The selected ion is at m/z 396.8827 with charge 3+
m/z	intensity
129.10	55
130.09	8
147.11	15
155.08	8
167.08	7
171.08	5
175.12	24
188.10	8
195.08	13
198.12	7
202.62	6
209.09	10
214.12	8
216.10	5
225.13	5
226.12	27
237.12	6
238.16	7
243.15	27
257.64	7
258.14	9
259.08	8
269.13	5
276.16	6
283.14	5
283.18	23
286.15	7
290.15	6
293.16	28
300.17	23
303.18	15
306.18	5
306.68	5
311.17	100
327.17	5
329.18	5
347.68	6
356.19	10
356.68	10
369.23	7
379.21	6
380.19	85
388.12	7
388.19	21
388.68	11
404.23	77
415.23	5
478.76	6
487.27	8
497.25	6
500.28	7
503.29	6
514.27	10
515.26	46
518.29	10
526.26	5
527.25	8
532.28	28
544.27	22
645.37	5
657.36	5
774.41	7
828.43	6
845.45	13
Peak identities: 175.12 = y1 +R | 303.18 = y2 +Q | 404.23 = y3 +T | 202.62 = y3(2+) | 532.28 = y4 +Q | 645.37 = y5 +L | 774.41 = y6 +E | 845.45 = y7 +A | 487.27 = y8(2+) +K | 216.10 = b2 +NT | 415.23 = b4 +KA | 544.27 = b5 +E | 657.36 = b6 +L | 329.18 = b6(2+) | 286.15 = y2-17 | 514.27 = y4-18 | 515.26 = y4-17 | 257.64 = y4-18(2+) | 478.76 = y8-17(2+) | 327.17 = b3-17 | 526.26 = b5-18 | 527.25 = b5-17 | 188.10 = a2
Peptide: NTKAELQTQR
Certainty: very high, 99%
Modified residues: none; Molecular formula: C48H85N17O18; Intensity explained: 34%; Bonds covered: 8 of 9; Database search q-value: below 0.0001; From protein: C1q domain-containing protein (LOC127369262, A0A8C4H1B5); Position in protein: 54-63; Residues the ladder does not order: N1-T2

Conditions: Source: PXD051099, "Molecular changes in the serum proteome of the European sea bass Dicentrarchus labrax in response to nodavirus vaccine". Sample from Dicentrarchus labrax. Conditions of this sample: material: blood serum. Protein cleavage by trypsin. Source instrument: Orbitrap Exploris 480.